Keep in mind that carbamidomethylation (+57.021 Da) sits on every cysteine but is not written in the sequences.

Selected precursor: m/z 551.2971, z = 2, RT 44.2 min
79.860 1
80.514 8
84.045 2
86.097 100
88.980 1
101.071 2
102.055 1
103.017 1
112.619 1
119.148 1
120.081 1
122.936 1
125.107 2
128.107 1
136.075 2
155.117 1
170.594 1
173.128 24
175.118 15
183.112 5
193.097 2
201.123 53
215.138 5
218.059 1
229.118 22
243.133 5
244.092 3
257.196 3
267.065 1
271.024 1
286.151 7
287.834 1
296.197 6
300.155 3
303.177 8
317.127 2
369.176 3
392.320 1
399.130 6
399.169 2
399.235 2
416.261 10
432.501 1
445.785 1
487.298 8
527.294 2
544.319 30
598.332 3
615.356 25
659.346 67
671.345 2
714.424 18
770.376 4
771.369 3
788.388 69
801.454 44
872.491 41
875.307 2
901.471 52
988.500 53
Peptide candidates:
1. LSLEDQLQR (0.99)
Modified residues: none
Molecular formula: C46H80N14O17
Theoretical neutral mass: 1100.5826 Da
Precursor error: -2.7 ppm
Intensity explained: 70%
Cleavages seen: 8 of 8
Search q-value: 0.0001
From protein: Putative alpha-actinin (A0A3Q0KE94)
Residues: 668-676
Identified fragments: 86.097 = imm(L/I), 788.388 = y6, 659.346 = y5, 988.500 = y8, 201.123 = b2, 901.471 = y7, 544.319 = y4, 173.128 = a2, 175.118 = y1, 416.261 = y3, 303.177 = y2, 286.151 = y2-NH3, 296.197 = b3-H2O, 215.138 = int LE-CO, 183.112 = b2-H2O, 243.133 = int LE, 770.376 = y6-H2O, 244.092 = int DQ, 527.294 = y4-NH3, 84.045 = imm(E-H2O), 101.071 = imm(Q), 399.235 = y3-NH3, 102.055 = imm(E)
Probable second peptide in the scan: DLASVQALQR (2+, m/z 550.80): 229.118 = b2, 300.155 = b3, 487.298 = y4, 615.356 = y5, 714.424 = y6, 801.454 = y7, 872.491 = y8

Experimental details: The analysed material came from Schistosoma mansoni. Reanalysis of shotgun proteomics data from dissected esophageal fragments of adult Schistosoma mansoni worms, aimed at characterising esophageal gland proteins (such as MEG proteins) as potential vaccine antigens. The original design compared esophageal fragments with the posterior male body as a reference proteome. The proteins were cleaved with trypsin. Instrument for these spectra: Q Exactive HF.